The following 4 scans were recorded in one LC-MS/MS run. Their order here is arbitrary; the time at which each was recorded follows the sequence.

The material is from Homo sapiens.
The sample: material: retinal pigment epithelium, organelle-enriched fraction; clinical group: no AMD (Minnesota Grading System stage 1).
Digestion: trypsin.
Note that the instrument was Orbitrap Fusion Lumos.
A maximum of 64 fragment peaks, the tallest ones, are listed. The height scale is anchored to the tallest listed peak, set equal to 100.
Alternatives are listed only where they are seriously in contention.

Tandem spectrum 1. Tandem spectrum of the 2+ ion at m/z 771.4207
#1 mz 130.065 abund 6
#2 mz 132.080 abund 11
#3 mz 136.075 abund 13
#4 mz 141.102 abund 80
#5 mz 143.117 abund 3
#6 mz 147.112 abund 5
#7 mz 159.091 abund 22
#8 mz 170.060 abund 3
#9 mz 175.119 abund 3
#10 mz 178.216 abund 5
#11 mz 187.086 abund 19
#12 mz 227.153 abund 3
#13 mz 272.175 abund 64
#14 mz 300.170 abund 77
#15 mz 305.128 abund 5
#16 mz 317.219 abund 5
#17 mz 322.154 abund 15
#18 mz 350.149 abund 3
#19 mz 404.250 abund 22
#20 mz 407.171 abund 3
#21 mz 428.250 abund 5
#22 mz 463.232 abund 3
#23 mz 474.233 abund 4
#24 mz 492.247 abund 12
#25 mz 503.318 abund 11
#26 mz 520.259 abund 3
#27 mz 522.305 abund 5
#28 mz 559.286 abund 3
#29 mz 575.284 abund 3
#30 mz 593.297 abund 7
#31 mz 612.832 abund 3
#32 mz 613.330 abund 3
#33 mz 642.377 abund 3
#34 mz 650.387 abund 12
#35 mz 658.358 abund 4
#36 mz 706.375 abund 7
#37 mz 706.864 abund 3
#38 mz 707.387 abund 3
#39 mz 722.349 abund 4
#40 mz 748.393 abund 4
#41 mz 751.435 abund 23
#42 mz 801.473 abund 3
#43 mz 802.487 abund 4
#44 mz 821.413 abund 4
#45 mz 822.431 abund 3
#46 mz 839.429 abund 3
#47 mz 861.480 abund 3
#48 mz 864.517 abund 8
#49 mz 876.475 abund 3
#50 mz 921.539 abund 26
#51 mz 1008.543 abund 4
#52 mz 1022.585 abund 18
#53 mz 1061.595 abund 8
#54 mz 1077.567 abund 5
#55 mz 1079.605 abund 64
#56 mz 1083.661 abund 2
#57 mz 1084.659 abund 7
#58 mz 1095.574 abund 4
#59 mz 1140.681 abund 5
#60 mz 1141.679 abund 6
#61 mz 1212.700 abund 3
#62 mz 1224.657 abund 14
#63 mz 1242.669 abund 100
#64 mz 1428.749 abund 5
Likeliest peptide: IWYGTGLTFVSGLK [99%]
Interpreted peaks: 1242.67 y12; 300.17 b2; 1079.61 y11; 272.18 a2; 921.54 y9; 751.44 y7; 404.25 y4; 159.09 imm. W; 1022.59 y10; 322.15 internal WY-CO; 1224.66 y12-H2O; 136.08 imm. Y; 650.39 y6; 503.32 y5; 1061.60 y11-H2O; 864.52 y8; 1428.75 y13; 147.11 y1; 317.22 y3; 407.17 internal WYG; 613.33 y12-NH3++; 350.15 internal WY; 463.23 b3; 612.83 y12-H2O++; 520.26 b4
RT: 127.5 min

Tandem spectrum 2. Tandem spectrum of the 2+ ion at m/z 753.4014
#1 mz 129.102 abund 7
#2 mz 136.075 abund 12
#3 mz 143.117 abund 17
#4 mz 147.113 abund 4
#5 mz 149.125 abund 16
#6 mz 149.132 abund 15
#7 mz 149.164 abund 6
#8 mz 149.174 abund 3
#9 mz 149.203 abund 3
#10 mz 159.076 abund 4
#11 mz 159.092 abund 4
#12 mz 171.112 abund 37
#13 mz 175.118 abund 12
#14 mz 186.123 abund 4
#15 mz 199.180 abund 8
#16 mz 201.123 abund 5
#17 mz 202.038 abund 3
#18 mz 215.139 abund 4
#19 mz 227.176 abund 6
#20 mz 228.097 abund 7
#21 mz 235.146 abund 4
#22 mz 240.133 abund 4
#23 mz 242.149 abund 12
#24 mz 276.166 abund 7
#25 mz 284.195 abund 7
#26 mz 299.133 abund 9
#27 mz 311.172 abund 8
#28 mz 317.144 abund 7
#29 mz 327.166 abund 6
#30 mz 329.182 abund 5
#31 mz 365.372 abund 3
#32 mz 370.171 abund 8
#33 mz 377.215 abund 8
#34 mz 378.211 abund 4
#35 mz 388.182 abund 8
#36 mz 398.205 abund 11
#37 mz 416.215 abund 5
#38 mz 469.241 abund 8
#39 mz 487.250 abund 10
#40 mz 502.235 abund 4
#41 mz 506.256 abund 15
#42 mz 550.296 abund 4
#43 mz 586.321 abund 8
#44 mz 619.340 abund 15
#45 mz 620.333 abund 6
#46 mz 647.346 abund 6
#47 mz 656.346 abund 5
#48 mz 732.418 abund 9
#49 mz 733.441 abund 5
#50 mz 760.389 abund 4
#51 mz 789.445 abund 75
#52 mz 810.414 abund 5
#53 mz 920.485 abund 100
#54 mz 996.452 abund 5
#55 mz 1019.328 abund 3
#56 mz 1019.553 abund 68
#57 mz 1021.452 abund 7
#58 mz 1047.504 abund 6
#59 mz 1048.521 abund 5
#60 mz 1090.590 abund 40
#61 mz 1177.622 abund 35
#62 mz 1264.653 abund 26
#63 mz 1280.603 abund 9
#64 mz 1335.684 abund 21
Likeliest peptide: VAASSAVMGLIETTR [99%]
Interpreted peaks: 920.49 y8; 789.45 y7; 1019.55 y9; 1090.59 y10; 171.11 b2; 1177.62 y11; 1264.65 y12; 1335.68 y13; 143.12 a2; 506.26 y4; 619.34 y5; 175.12 y1; 242.15 b3; 398.21 b5-H2O; 487.25 b6; 732.42 y6; 469.24 b6-H2O; 199.18 internal LI-CO; 311.17 b4-H2O; 586.32 b7; 377.22 y3; 276.17 y2; 317.14 internal AASS; 284.20 internal GLI; 227.18 internal LI; 416.22 b5; 329.18 b4; 159.08 internal AS
RT: 97.8 min

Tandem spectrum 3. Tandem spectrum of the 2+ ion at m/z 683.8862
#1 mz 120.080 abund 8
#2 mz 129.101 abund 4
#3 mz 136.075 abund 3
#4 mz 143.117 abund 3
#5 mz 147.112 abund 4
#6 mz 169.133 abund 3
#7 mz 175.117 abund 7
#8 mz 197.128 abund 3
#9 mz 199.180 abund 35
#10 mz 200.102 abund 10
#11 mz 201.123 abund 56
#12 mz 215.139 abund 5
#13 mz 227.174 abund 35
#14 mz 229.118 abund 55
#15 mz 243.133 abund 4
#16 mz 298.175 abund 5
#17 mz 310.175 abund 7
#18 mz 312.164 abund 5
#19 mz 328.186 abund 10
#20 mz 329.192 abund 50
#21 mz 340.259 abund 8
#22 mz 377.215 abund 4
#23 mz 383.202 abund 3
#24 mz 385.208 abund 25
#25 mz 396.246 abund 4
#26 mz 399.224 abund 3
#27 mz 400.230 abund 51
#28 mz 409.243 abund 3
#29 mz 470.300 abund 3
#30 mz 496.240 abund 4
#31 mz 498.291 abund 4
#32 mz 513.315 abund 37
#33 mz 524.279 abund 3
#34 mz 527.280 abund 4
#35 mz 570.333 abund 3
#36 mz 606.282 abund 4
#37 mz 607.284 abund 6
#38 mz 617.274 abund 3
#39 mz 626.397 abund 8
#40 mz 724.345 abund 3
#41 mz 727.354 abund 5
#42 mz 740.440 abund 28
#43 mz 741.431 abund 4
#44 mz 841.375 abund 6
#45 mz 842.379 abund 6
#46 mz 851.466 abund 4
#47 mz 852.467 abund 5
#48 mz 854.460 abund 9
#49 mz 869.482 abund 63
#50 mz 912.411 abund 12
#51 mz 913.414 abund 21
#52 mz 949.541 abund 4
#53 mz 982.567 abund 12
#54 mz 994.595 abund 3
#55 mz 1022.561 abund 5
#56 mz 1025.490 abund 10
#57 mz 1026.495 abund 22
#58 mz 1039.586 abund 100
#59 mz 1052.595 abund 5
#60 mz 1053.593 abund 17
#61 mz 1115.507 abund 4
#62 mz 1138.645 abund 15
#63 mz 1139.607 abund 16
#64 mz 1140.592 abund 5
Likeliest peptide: DLVGIENLIAPGR [99%]
Interpreted peaks: 1039.59 y10; 869.48 y8; 201.12 a2; 229.12 b2; 400.23 y4; 329.19 y3; 513.32 y5; 199.18 internal LI-CO; 227.17 internal LI; 740.44 y7; 385.21 b4; 1138.65 y11; 982.57 y9; 328.19 b3; 854.46 b8; 626.40 y6; 175.12 y1; 310.18 b3-H2O; 312.16 y3-NH3; 215.14 internal IE-CO; 1022.56 y10-NH3; 243.13 internal IE; 498.29 b5; 949.54 b9-H2O; 851.47 y8-H2O; 399.22 internal VGIE; 470.30 a5; 724.35 b7-NH3; 383.20 y4-NH3
RT: 127.1 min

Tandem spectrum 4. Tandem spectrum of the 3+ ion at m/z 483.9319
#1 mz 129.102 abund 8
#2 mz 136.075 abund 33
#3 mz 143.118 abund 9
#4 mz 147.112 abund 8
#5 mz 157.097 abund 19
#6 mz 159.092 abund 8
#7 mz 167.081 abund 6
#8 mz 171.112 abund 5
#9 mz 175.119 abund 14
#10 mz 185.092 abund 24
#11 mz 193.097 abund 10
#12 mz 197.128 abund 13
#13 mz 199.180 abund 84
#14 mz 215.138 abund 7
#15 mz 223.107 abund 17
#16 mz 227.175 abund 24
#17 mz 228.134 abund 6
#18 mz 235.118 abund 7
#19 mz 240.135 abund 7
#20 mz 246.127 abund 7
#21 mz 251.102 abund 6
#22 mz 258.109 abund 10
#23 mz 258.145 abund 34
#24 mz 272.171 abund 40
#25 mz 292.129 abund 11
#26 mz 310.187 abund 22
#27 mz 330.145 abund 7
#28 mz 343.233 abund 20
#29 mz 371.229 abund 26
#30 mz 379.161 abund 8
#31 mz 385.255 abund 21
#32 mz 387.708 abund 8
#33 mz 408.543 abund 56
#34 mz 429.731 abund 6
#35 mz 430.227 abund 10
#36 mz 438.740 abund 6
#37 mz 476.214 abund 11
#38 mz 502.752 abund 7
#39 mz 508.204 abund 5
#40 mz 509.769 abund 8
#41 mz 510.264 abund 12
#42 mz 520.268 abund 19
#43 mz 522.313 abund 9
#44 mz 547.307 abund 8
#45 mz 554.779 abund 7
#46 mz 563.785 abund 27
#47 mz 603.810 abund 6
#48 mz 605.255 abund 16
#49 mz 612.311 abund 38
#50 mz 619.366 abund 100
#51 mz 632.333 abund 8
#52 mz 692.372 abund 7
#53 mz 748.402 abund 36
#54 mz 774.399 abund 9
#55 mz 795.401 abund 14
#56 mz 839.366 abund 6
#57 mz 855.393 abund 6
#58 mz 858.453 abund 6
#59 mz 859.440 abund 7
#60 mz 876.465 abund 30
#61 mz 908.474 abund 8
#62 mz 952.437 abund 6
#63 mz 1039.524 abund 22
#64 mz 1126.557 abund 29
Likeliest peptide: ILPSYQEPHLPR [99%]
Interpreted peaks: 619.37 y5; 199.18 a2; 408.54 y10+++; 272.17 y2; 612.31 y10++; 748.40 y6; 136.08 imm. Y; 876.47 y7; 1126.56 y9; 563.79 y9++; 227.18 b2; 185.09 internal PS; 310.19 y5++; 1039.52 y8; 385.26 y3; 520.27 y8++; 157.10 internal PS-CO; 223.11 internal SY-CO; 605.26 internal PSYQE; 175.12 y1; 476.21 internal PSYQ; 292.13 internal YQ; 430.23 y7-NH3++; 258.11 internal QE; 522.31 y4; 379.16 internal SYQ; 859.44 y7-NH3; 235.12 internal PH; 554.78 y9-H2O++; 167.08 internal PS-H2O; 858.45 y7-H2O; 438.74 y7++; 251.10 internal SY; 429.73 y7-H2O++; 508.20 internal SYQE
RT: 54.5 min